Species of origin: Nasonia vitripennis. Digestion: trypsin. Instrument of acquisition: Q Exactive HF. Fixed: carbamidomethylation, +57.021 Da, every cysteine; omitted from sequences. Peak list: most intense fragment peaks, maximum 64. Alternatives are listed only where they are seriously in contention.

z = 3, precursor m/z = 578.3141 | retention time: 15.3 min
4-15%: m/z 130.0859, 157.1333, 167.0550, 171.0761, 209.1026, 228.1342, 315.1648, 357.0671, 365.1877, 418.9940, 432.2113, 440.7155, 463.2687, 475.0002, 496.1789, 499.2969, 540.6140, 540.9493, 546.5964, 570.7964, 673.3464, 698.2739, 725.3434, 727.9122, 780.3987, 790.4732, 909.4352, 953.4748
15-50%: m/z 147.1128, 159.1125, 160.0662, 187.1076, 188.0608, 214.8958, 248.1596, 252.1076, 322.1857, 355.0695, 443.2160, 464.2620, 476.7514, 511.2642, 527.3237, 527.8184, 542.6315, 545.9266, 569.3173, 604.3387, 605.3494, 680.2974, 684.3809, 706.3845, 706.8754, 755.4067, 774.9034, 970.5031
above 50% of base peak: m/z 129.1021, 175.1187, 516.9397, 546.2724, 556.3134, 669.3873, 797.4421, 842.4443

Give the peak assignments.
a2+ at 157.1333, y1+ at 175.1187, b3+ at 322.1857, y3+ at 443.2160, y7++ at 463.2687, int(HNED) at 496.1789, y12+++ at 516.9397, y8++ at 527.3237, y13+++ at 540.6140, y13+++ iso1 at 540.9493, y5+ at 669.3873, b6+ at 680.2974, y11++ at 706.3845, y12++ at 774.9034, y6+ at 797.4421

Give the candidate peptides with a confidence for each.
1) LAHNEDKKQLLMHR (near certain)
Further peaks fit a co-eluting peptide: SVQSAQGPVQR (2+), giving b2+ at 187.1076, b3+ at 315.1648, y4+ at 499.2969, y6+ at 684.3809, y8+ at 842.4443, y9+ at 970.5031